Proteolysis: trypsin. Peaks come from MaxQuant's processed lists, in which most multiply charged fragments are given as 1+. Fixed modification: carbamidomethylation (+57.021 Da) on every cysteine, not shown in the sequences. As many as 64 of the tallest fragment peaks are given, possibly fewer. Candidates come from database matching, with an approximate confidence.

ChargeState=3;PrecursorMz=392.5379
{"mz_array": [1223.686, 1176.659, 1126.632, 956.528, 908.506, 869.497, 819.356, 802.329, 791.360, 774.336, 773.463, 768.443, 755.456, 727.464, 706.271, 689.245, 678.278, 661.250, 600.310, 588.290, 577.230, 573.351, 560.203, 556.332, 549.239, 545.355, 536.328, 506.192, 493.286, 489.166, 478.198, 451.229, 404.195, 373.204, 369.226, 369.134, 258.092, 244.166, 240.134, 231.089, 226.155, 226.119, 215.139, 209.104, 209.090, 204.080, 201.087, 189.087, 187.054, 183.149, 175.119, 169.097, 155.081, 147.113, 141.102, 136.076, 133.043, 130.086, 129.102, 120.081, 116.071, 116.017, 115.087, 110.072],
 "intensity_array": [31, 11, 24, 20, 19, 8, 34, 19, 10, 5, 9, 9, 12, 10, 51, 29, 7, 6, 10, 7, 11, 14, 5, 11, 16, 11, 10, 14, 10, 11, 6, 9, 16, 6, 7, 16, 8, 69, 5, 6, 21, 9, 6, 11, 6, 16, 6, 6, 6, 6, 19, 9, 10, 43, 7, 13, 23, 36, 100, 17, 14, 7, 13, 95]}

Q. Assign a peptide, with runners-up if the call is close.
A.
- CAHHAELLPK | 99%

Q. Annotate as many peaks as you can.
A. y(1) 147.11, y(2) 244.17, b(3) 369.13, b(4) 506.19, b(5) 577.23, b(6) 706.27, b(7) 819.36, y(1)-H2O 129.10, y(1)-NH3 130.09, y(2)-H2O 226.16, a(1) 133.04, a(2) 204.08, a(4) 478.20, a(5) 549.24, a(6) 678.28, a(7) 791.36, internal HAEL 451.23, Imm-H 110.07

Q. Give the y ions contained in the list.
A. y1 and y2.

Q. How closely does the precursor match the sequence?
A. The calculated m/z comes out at 392.5378, for an error of +0.1 ppm.

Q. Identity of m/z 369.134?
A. Ion b(3) is the peak at m/z 369.134: the first 3 residues (CAH), charge 1+.

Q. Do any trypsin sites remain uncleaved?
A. No, none.